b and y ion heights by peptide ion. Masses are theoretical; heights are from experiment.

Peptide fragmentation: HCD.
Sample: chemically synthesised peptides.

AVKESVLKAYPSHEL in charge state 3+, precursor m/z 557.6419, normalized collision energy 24
  Mz: 171.113 | i: 409 | id: b(2)
  Mz: 261.145 | i: 91 | id: y(2)
  Mz: 291.648 | i: 45 | id: y(5)(2+)
  Mz: 398.203 | i: 91 | id: y(3)
  Mz: 428.269 | i: 91 | id: b(8)(2+)
  Mz: 463.787 | i: 227 | id: b(9)(2+)
  Mz: 472.745 | i: 136 | id: y(8)(2+)
  Mz: 529.287 | i: 45 | id: y(9)(2+)
  Mz: 545.319 | i: 318 | id: b(10)(2+)
  Mz: 582.288 | i: 772 | id: y(5)
  Mz: 614.351 | i: 136 | id: b(6)
  Mz: 622.338 | i: 136 | id: y(11)(2+)
  Mz: 637.361 | i: 91 | id: b(12)(2+)
  Mz: 686.859 | i: 363 | id: y(12)(2+)
  Mz: 705.891 | i: 227 | id: b(13)(2+)
  Mz: 727.435 | i: 182 | id: b(7)
  Mz: 745.352 | i: 227 | id: y(6)
  Mz: 750.906 | i: 999 | id: y(13)(2+)
  Mz: 816.389 | i: 273 | id: y(7)
  Mz: 855.530 | i: 45 | id: b(8)
  Mz: 944.484 | i: 45 | id: y(8)

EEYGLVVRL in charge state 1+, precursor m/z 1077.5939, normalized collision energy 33
  Mz: 259.092 | i: 160 | id: b(2)
  Mz: 288.203 | i: 110 | id: y(2)
  Mz: 387.271 | i: 90 | id: y(3)
  Mz: 422.156 | i: 50 | id: b(3)
  Mz: 479.177 | i: 290 | id: b(4)
  Mz: 486.340 | i: 50 | id: y(4)
  Mz: 592.261 | i: 450 | id: b(5)
  Mz: 656.445 | i: 50 | id: y(6)
  Mz: 691.330 | i: 310 | id: b(6)
  Mz: 790.398 | i: 70 | id: b(7)
  Mz: 819.509 | i: 999 | id: y(7)
  Mz: 946.499 | i: 460 | id: b(8)
  Mz: 948.551 | i: 390 | id: y(8)

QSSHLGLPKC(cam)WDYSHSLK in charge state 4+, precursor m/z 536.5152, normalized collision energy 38
  Mz: 147.113 | i: 999 | id: y(1)
  Mz: 216.098 | i: 154 | id: b(2)
  Mz: 242.648 | i: 205 | id: y(4)(2+)
  Mz: 260.197 | i: 384 | id: y(2)
  Mz: 286.164 | i: 128 | id: y(5)(2+)
  Mz: 347.229 | i: 845 | id: y(3)
  Mz: 367.695 | i: 77 | id: y(6)(2+)
  Mz: 425.209 | i: 154 | id: y(7)(2+)
  Mz: 484.288 | i: 487 | id: y(4)
  Mz: 518.248 | i: 51 | id: y(8)(2+)
  Mz: 571.320 | i: 717 | id: y(5)
  Mz: 598.264 | i: 77 | id: y(9)(2+)
  Mz: 610.294 | i: 51 | id: b(6)
  Mz: 662.311 | i: 230 | id: y(10)(2+)
  Mz: 710.838 | i: 359 | id: y(11)(2+)
  Mz: 734.383 | i: 717 | id: y(6)
  Mz: 820.431 | i: 77 | id: b(8)
  Mz: 849.410 | i: 589 | id: y(7)
  Mz: 1035.489 | i: 384 | id: y(8)
  Mz: 1195.520 | i: 487 | id: y(9)

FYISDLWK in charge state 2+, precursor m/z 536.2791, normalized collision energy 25
  Mz: 147.113 | i: 20 | id: y(1)
  Mz: 311.139 | i: 440 | id: b(2)
  Mz: 333.192 | i: 50 | id: y(2)
  Mz: 381.213 | i: 10 | id: y(6)(2+)
  Mz: 424.223 | i: 30 | id: b(3)
  Mz: 446.276 | i: 30 | id: y(3)
  Mz: 462.745 | i: 20 | id: y(7)(2+)
  Mz: 561.303 | i: 30 | id: y(4)
  Mz: 648.335 | i: 350 | id: y(5)
  Mz: 761.419 | i: 999 | id: y(6)
  Mz: 924.483 | i: 170 | id: y(7)

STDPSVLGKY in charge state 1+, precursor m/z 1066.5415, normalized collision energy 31
  Mz: 304.114 | i: 150 | id: b(3)
  Mz: 310.176 | i: 230 | id: y(2)
  Mz: 367.198 | i: 370 | id: y(3)
  Mz: 401.167 | i: 80 | id: b(4)
  Mz: 480.282 | i: 579 | id: y(4)
  Mz: 488.199 | i: 190 | id: b(5)
  Mz: 579.350 | i: 140 | id: y(5)
  Mz: 587.267 | i: 470 | id: b(6)
  Mz: 666.382 | i: 50 | id: y(6)
  Mz: 700.351 | i: 330 | id: b(7)
  Mz: 757.373 | i: 110 | id: b(8)
  Mz: 763.435 | i: 999 | id: y(7)
  Mz: 878.462 | i: 50 | id: y(8)
  Mz: 885.468 | i: 30 | id: b(9)

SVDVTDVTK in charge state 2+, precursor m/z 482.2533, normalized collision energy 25
  Mz: 147.113 | i: 20 | id: y(1)
  Mz: 187.108 | i: 310 | id: b(2)
  Mz: 248.160 | i: 20 | id: y(2)
  Mz: 302.135 | i: 90 | id: b(3)
  Mz: 347.229 | i: 20 | id: y(3)
  Mz: 401.203 | i: 10 | id: b(4)
  Mz: 438.737 | i: 20 | id: y(8)(2+)
  Mz: 462.256 | i: 20 | id: y(4)
  Mz: 502.251 | i: 10 | id: b(5)
  Mz: 563.304 | i: 120 | id: y(5)
  Mz: 662.372 | i: 100 | id: y(6)
  Mz: 777.399 | i: 999 | id: y(7)

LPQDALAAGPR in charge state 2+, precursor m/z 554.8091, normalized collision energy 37
  Mz: 175.119 | i: 70 | id: y(1)
  Mz: 211.144 | i: 100 | id: b(2)
  Mz: 272.172 | i: 30 | id: y(2)
  Mz: 329.193 | i: 140 | id: y(3)
  Mz: 339.203 | i: 20 | id: b(3)
  Mz: 400.230 | i: 200 | id: y(4)
  Mz: 449.741 | i: 20 | id: y(9)(2+)
  Mz: 454.230 | i: 60 | id: b(4)
  Mz: 471.267 | i: 410 | id: y(5)
  Mz: 498.267 | i: 589 | id: y(10)(2+)
  Mz: 525.267 | i: 50 | id: b(5)
  Mz: 584.352 | i: 280 | id: y(6)
  Mz: 655.389 | i: 470 | id: y(7)
  Mz: 770.416 | i: 999 | id: y(8)
  Mz: 898.474 | i: 689 | id: y(9)
  Mz: 995.527 | i: 130 | id: y(10)

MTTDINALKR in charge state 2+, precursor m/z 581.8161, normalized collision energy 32
  Mz: 175.119 | i: 310 | id: y(1)
  Mz: 233.095 | i: 450 | id: b(2)
  Mz: 301.193 | i: 10 | id: y(5)(2+)
  Mz: 303.214 | i: 100 | id: y(2)
  Mz: 334.143 | i: 20 | id: b(3)
  Mz: 357.735 | i: 150 | id: y(6)(2+)
  Mz: 415.248 | i: 130 | id: y(7)(2+)
  Mz: 416.298 | i: 100 | id: y(3)
  Mz: 449.170 | i: 210 | id: b(4)
  Mz: 465.772 | i: 549 | id: y(8)(2+)
  Mz: 487.335 | i: 190 | id: y(4)
  Mz: 516.296 | i: 500 | id: y(9)(2+)
  Mz: 562.254 | i: 30 | id: b(5)
  Mz: 601.378 | i: 689 | id: y(5)
  Mz: 714.462 | i: 470 | id: y(6)
  Mz: 829.489 | i: 500 | id: y(7)
  Mz: 930.537 | i: 999 | id: y(8)
  Mz: 1031.584 | i: 360 | id: y(9)

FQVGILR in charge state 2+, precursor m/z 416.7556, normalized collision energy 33
  Mz: 175.119 | i: 280 | id: y(1)
  Mz: 276.134 | i: 270 | id: b(2)
  Mz: 288.203 | i: 130 | id: y(2)
  Mz: 401.287 | i: 50 | id: y(3)
  Mz: 458.309 | i: 649 | id: y(4)
  Mz: 557.377 | i: 999 | id: y(5)
  Mz: 685.436 | i: 150 | id: y(6)

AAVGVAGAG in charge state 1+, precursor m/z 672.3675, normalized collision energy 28
  Mz: 147.076 | i: 10 | id: y(2)
  Mz: 204.098 | i: 30 | id: y(3)
  Mz: 242.150 | i: 50 | id: b(3)
  Mz: 275.135 | i: 130 | id: y(4)
  Mz: 299.171 | i: 619 | id: b(4)
  Mz: 374.203 | i: 110 | id: y(5)
  Mz: 398.240 | i: 999 | id: b(5)
  Mz: 431.225 | i: 290 | id: y(6)
  Mz: 469.277 | i: 909 | id: b(6)
  Mz: 526.298 | i: 490 | id: b(7)
  Mz: 530.293 | i: 310 | id: y(7)
  Mz: 597.336 | i: 889 | id: b(8)

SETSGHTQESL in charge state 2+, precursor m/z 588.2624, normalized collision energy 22
  Mz: 132.102 | i: 270 | id: y(1)
  Mz: 217.082 | i: 879 | id: b(2)
  Mz: 219.134 | i: 849 | id: y(2)
  Mz: 300.125 | i: 30 | id: b(6)(2+)
  Mz: 318.130 | i: 190 | id: b(3)
  Mz: 348.177 | i: 120 | id: y(3)
  Mz: 405.162 | i: 30 | id: b(4)
  Mz: 414.678 | i: 80 | id: b(8)(2+)
  Mz: 476.235 | i: 30 | id: y(4)
  Mz: 479.199 | i: 300 | id: b(9)(2+)
  Mz: 480.225 | i: 270 | id: y(9)(2+)
  Mz: 522.715 | i: 759 | id: b(10)(2+)
  Mz: 544.746 | i: 20 | id: y(10)(2+)
  Mz: 577.283 | i: 40 | id: y(5)
  Mz: 599.242 | i: 70 | id: b(6)
  Mz: 700.290 | i: 60 | id: b(7)
  Mz: 714.342 | i: 30 | id: y(6)
  Mz: 771.363 | i: 130 | id: y(7)
  Mz: 828.348 | i: 420 | id: b(8)
  Mz: 858.395 | i: 310 | id: y(8)
  Mz: 957.391 | i: 999 | id: b(9)
  Mz: 959.443 | i: 959 | id: y(9)
  Mz: 1044.423 | i: 330 | id: b(10)

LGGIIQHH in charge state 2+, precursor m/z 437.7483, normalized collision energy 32
  Mz: 156.077 | i: 999 | id: y(1)
  Mz: 171.113 | i: 410 | id: b(2)
  Mz: 228.134 | i: 460 | id: b(3)
  Mz: 267.643 | i: 90 | id: y(4)(2+)
  Mz: 293.136 | i: 490 | id: y(2)
  Mz: 324.185 | i: 80 | id: y(5)(2+)
  Mz: 341.218 | i: 150 | id: b(4)
  Mz: 352.696 | i: 100 | id: y(6)(2+)
  Mz: 381.206 | i: 170 | id: y(7)(2+)
  Mz: 421.194 | i: 250 | id: y(3)
  Mz: 534.278 | i: 619 | id: y(4)
  Mz: 647.362 | i: 70 | id: y(5)
  Mz: 704.384 | i: 180 | id: y(6)
  Mz: 761.405 | i: 649 | id: y(7)

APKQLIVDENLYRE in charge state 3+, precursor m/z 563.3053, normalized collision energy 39
  Mz: 148.060 | i: 70 | id: y(1)
  Mz: 169.097 | i: 240 | id: b(2)
  Mz: 269.671 | i: 40 | id: b(5)(2+)
  Mz: 297.192 | i: 160 | id: b(3)
  Mz: 304.162 | i: 280 | id: y(2)
  Mz: 425.251 | i: 410 | id: b(4)
  Mz: 433.261 | i: 40 | id: b(8)(2+)
  Mz: 467.225 | i: 819 | id: y(3)
  Mz: 538.335 | i: 999 | id: b(5)
  Mz: 580.309 | i: 490 | id: y(4)
  Mz: 651.419 | i: 450 | id: b(6)
  Mz: 694.352 | i: 719 | id: y(5)
  Mz: 823.394 | i: 529 | id: y(6)
  Mz: 865.514 | i: 50 | id: b(8)
  Mz: 938.421 | i: 719 | id: y(7)
  Mz: 1037.490 | i: 380 | id: y(8)